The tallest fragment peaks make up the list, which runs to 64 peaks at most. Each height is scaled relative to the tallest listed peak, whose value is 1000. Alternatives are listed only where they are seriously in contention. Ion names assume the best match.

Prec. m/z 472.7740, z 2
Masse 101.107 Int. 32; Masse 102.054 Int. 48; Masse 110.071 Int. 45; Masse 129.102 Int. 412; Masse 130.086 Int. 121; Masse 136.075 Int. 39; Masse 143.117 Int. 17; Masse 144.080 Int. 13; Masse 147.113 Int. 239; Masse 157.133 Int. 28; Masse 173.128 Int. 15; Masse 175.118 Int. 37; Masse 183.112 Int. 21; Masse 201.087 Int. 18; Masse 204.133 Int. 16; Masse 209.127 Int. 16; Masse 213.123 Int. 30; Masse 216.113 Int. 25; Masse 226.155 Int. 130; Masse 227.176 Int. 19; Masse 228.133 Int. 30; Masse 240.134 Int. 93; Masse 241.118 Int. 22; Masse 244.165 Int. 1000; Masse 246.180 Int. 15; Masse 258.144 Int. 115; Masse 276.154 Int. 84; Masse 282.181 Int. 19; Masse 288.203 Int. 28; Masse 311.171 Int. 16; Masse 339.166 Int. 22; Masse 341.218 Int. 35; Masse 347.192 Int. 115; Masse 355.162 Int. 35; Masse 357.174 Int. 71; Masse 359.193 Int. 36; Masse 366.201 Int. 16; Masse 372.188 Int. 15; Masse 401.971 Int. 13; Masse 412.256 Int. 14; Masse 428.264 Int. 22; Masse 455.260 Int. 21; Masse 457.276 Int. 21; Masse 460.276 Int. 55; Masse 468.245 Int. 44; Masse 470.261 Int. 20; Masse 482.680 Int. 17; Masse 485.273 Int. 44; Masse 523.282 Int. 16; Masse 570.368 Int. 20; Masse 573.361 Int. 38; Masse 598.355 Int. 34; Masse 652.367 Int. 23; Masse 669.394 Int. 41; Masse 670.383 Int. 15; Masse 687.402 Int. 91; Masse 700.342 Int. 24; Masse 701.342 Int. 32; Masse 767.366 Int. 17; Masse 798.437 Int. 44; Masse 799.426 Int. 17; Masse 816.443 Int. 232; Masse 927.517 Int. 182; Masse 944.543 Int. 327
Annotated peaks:
147.113	y1
276.154	y2
347.192	y3
460.276	y4
573.361	y5
687.402	y6
816.443	y7
258.144	b2
372.188	b3
485.273	b4
598.355	b5
669.394	b6
798.437	b7
129.102	y1-H2O
130.086	y1-NH3
670.383	y6-NH3
799.426	y7-NH3
240.134	b2-H2O
241.118	b2-NH3
355.162	b3-NH3
468.245	b4-NH3
652.367	b6-NH3
101.107	a1
457.276	a4
944.543	precursor
339.166	internal-ENL-H2O
341.218	internal-NLL
357.174	internal-ENL
412.256	internal-NLLA
470.261	internal-ENLL
102.054	immonium E
Putative peptide: KENLLAEK (confidence 99%)
Mods: none; Calculated mass: 943.5338 Da; Matched intensity: 56%; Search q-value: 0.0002; Order not fixed by the main ion series: none

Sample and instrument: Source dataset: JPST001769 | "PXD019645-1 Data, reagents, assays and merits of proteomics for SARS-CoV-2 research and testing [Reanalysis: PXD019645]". Enzyme used for proteolysis: trypsin. Acquisition was done on Orbitrap Fusion Lumos.